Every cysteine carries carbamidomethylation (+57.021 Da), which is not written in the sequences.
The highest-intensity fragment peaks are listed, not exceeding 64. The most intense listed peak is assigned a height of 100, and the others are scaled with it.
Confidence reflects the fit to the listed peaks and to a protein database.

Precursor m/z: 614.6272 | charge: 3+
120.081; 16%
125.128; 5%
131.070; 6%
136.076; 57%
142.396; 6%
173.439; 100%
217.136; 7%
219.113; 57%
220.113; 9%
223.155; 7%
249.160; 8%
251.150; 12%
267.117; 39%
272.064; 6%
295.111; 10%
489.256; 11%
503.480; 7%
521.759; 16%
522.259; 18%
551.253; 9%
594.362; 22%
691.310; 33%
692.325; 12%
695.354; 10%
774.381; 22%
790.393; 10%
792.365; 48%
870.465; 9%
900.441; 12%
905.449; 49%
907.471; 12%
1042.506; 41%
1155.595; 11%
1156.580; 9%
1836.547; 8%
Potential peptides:
* YMASSFLHLTSDQWR (tentative, 60%)
* FM[Oxidation]ASSFLHLTSDQWR (speculative, 35%)
Fragment matches (best match):
| m/z | ion |
|---|---|
| 120.081 | immonium F |
| 136.076 | immonium Y |
| 223.155 | internal-LH-28 |
| 251.150 | internal-LH |
| 267.117 | a2 |
| 295.111 | b2 |
| 489.256 | y3 |
| 521.759 | y8(2+) |
| 522.259 | y8(2+) M+1 |
| 691.310 | y5 |
| 695.354 | y11(2+) |
| 774.381 | y13(2+) |
| 792.365 | y6 |
| 905.449 | y7 |
| 1042.506 | y8 |
| 1155.595 | y9 |

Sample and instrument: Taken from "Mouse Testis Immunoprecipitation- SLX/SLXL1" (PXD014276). In terms of species, the sample is from Mus musculus. The sample: material: testis lysate; treatment: SLX/SLXL1 antibody immunoprecipitation. The proteins had been digested by trypsin. MS2 fragmentation method: HCD.